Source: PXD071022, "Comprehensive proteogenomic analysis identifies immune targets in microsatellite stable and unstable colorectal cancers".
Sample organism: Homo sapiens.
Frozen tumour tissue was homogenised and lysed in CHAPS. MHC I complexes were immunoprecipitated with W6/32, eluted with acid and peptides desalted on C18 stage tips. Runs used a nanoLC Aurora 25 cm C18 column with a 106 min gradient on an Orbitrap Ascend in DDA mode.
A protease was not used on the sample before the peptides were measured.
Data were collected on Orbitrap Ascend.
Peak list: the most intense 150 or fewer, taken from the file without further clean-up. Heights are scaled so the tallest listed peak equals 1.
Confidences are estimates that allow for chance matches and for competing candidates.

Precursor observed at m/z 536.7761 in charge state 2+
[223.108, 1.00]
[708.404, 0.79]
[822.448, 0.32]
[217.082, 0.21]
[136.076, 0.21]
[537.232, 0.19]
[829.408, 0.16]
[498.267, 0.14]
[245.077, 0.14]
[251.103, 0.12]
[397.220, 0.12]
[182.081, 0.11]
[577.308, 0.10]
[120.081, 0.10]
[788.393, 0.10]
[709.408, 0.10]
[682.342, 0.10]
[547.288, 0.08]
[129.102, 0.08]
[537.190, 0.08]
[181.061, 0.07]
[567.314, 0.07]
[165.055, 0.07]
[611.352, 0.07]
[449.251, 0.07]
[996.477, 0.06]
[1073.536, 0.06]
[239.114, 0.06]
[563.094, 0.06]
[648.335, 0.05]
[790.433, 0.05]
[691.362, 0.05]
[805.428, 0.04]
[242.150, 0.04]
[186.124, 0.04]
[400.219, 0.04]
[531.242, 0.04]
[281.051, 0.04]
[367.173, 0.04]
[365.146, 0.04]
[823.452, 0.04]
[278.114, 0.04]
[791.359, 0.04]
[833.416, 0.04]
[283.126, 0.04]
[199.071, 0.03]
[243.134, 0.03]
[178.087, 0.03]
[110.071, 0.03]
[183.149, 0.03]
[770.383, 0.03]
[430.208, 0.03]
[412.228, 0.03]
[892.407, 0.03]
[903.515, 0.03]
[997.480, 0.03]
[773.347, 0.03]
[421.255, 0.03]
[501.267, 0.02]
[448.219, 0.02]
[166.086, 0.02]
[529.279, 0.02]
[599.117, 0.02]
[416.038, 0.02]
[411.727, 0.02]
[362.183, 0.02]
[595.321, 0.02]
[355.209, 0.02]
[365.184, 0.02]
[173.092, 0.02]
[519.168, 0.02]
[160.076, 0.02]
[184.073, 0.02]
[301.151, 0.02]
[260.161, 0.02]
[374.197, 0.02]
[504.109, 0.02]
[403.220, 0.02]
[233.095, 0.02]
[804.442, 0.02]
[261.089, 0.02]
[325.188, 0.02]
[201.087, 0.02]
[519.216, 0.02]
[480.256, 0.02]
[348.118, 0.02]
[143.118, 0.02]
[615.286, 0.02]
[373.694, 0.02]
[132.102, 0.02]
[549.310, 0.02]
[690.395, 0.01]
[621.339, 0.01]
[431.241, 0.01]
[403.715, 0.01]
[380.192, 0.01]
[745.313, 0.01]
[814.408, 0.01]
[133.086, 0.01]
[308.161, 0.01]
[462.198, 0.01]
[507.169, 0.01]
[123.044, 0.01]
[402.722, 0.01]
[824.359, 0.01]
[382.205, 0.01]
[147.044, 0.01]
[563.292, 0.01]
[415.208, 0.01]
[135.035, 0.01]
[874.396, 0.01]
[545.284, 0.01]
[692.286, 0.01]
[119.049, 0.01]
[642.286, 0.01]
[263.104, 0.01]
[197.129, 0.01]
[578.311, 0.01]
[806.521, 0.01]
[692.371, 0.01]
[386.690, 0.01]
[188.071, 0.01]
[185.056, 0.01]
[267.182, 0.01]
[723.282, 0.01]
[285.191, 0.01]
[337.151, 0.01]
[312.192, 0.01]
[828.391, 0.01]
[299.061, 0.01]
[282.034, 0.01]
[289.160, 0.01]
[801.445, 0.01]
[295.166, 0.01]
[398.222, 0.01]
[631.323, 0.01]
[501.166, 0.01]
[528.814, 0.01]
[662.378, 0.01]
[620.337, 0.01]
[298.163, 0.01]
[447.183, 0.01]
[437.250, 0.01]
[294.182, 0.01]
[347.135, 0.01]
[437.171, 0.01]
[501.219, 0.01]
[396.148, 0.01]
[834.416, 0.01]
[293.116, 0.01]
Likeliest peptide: SYNPITHQL (0.99)
Mods: none | Bonds covered: 7 of 8
Explained peaks:
H immonium: 110.071
y(1): 132.102
Y immonium: 136.076
a(2): 223.108
b(2)-H2O: 233.095
int(TH): 239.114
y(2)-H2O: 242.150
y(2)-NH3: 243.134
b(2): 251.103
y(2): 260.161
int(YN): 278.114
int(PIT-H2O): 294.182
int(PIT): 312.192
int(NPI): 325.188
a(3): 337.151
b(3)-H2O: 347.135
b(3)-NH3: 348.118
b(3): 365.146
int(THQ): 367.173
y(3)-NH3: 380.192
y(3): 397.220
y(3) 13C: 398.222
y(7)-H2O^2+: 402.722
y(7)^2+: 411.727
int(PITH): 449.251
b(4): 462.198
y(4)-H2O: 480.256
y(4): 498.267
int(PITHQ): 577.308
int(PITHQ) 13C: 578.311
y(5): 611.352
y(6)-H2O: 690.395
y(6): 708.404
y(6) 13C: 709.408
y(7)-H2O: 804.442
y(7)-NH3: 805.428
y(7): 822.448
y(7) 13C: 823.452
Likely interfering peptide: DEFDGKVTY [z=2] - y(1) 182.081, b(2) 245.077, b(4) 507.169, y(5) 567.314, y(6) 682.342, b(6) 692.286, b(7) 791.359, y(7) 829.408, b(8) 892.407